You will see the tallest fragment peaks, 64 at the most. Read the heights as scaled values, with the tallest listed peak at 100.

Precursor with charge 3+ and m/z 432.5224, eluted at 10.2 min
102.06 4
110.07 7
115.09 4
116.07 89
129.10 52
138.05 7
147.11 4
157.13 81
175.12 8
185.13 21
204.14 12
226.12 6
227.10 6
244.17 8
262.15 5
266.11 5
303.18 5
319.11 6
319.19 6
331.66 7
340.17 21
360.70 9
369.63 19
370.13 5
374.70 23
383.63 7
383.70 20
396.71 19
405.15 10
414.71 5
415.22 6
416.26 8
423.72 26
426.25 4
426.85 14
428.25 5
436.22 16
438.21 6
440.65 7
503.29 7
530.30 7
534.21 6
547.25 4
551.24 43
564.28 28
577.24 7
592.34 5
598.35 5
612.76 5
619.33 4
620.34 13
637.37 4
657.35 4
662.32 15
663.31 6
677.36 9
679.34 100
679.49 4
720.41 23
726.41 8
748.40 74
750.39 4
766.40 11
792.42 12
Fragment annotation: 175.12: y1, 303.18: y2, 416.26: y3, 530.30: y4, 577.24: y9(2+), 612.76: y10(2+), 115.09: a2, 426.85: prec-NH3(3+)
Shortlist:
  AANMPNENIQR with a calcium ion in place of two protons (+37.947 Da) (unlocalised) (confidence 0.40)
Measured neutral mass: 1294.545 Da

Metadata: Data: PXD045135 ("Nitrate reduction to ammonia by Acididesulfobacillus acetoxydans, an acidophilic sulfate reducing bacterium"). The biological material was derived from Acididesulfobacillus acetoxydans. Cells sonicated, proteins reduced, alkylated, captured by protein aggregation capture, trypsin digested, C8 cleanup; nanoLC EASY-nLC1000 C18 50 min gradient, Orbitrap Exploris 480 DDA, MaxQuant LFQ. Recorded for this sample: strain: DSM 29876; material: cells; medium: anoxic basal medium with glycerol and yeast extract; time: mid-exponential phase; treatment: sulfate as electron acceptor (20 mM sulfate). The proteins were cleaved with trypsin. MS instrument: Orbitrap Exploris 480 | fragmentation: HCD.